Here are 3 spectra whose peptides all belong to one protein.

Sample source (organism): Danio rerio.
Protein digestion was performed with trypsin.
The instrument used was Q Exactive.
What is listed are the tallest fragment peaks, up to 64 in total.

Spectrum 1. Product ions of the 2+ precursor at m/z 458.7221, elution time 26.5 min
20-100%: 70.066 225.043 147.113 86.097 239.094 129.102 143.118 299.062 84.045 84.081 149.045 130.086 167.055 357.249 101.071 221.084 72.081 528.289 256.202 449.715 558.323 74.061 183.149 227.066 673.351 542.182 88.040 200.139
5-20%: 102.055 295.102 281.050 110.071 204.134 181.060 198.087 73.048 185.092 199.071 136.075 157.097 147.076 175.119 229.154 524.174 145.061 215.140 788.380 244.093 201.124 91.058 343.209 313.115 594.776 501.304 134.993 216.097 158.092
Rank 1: QDDGGSPIK
ID confidence: very high
Peak labels: 147.113 y1; 357.249 y3; 501.304 y5; 558.323 y6; 673.351 y7; 788.380 y8; 244.093 b2; 129.102 y1-H2O; 130.086 y1-NH3; 227.066 b2-NH3; 542.182 b6-H2O; 101.071 a1; 216.097 a2; 449.715 p-H2O(2+); 70.066 imm P; 84.045 imm Q-NH3; 84.081 imm K-NH3; 86.097 imm L/I; 88.040 imm D

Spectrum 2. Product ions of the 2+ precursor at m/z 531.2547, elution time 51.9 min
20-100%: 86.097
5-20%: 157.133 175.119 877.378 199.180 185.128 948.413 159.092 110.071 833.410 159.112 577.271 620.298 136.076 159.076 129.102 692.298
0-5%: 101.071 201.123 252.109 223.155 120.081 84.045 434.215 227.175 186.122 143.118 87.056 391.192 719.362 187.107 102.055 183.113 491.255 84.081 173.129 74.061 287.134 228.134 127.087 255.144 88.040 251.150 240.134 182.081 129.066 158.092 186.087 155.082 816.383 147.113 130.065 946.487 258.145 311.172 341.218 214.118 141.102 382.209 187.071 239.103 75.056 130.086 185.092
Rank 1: IAGQDWTDR
ID confidence: very high
Peak labels: 175.119 y1; 391.192 y3; 577.271 y4; 692.298 y5; 877.378 y7; 948.413 y8; 185.128 b2; 158.092 y1-NH3; 157.133 a2; 129.066 int AG; 186.087 int GQ; 74.061 imm T; 84.045 imm Q-NH3; 86.097 imm L/I; 88.040 imm D; 101.071 imm Q; 159.092 imm W
Probably mixed in: ILNVETNTR (2+), giving 227.175 b2; 341.218 b3; 491.255 y4; 620.298 y5; 719.362 y6; 833.410 y7; 946.487 y8

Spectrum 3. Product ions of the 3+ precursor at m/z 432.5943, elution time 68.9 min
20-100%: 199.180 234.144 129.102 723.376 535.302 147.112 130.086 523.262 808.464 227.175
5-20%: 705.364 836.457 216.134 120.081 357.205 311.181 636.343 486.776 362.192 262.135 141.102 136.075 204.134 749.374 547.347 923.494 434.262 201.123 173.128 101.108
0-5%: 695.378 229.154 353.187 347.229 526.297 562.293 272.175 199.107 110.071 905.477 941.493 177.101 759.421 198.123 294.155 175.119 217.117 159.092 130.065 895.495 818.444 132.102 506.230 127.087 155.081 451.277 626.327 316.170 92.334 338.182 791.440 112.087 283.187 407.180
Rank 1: LLPGRPDISISK
ID confidence: very high
Peak labels: 147.112 y1; 234.144 y2; 347.229 y3; 434.262 y4; 547.347 y5; 759.421 y7; 486.776 y9(2+); 535.302 y10(2+); 357.205 y10(3+); 227.175 b2; 129.102 y1-H2O; 130.086 y1-NH3; 216.134 y2-H2O; 217.117 y2-NH3; 526.297 y10-H2O(2+); 199.180 a2; 127.087 int PG-CO; 155.081 int PG; 173.128 int IS-CO; 201.123 int IS; 311.181 int PGR; 523.262 int PGRPD; 636.343 int PGRPDI; 101.108 imm K; 112.087 imm R-NH3

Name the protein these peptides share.
Neural cell adhesion molecule 1a isoform X1 (ncam1a, A0AB32TEP5).

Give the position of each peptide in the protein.
LLPGRPDISISK (60-71), IAGQDWTDR (543-551), QDDGGSPIK (630-638).

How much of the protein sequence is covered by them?
3%, that is 30 of 993 residues.